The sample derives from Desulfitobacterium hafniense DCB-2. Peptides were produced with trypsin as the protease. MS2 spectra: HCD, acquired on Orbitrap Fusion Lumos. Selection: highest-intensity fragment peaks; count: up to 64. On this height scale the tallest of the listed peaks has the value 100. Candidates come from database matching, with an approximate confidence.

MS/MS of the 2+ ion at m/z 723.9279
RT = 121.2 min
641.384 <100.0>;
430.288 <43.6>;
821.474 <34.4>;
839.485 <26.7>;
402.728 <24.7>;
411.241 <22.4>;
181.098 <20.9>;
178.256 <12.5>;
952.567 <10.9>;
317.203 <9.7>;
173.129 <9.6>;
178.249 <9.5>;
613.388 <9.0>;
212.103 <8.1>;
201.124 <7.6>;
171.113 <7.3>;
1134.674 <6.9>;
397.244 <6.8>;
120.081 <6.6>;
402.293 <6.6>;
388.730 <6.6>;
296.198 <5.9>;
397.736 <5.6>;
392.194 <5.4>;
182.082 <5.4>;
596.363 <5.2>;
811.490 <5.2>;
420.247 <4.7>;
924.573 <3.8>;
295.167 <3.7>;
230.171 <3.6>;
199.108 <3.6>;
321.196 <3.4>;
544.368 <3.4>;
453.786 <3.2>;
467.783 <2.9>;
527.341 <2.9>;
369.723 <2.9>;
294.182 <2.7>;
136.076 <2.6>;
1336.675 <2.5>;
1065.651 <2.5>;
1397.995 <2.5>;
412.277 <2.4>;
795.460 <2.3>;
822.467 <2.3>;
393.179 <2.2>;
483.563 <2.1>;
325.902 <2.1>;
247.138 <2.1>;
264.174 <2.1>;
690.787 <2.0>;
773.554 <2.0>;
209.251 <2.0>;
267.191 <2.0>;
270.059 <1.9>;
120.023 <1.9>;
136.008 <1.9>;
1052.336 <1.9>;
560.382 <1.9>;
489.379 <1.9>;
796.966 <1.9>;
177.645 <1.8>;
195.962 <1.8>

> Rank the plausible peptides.
1) [TMT6plex]-SLPNPTILSLY (99%)

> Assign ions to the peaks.
136.076 = imm Y | 171.113 = internal PT-CO | 173.129 = internal LS-CO | 181.098 = internal PT-H2O | 182.082 = y(1) | 199.108 = internal PT | 201.124 = internal LS | 212.103 = internal PN | 230.171 = tag ion | 295.167 = y(2) | 317.203 = b(1) | 402.293 = a(2) | 412.277 = b(2)-H2O | 430.288 = b(2) | 527.341 = b(3) | 613.388 = a(4) | 641.384 = b(4) | 811.490 = a(6) | 821.474 = b(6)-H2O | 839.485 = b(6) | 924.573 = a(7) | 952.567 = b(7) | 1065.651 = b(8) | 1134.674 = b(9)-H2O

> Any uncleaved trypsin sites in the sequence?
Count: 0.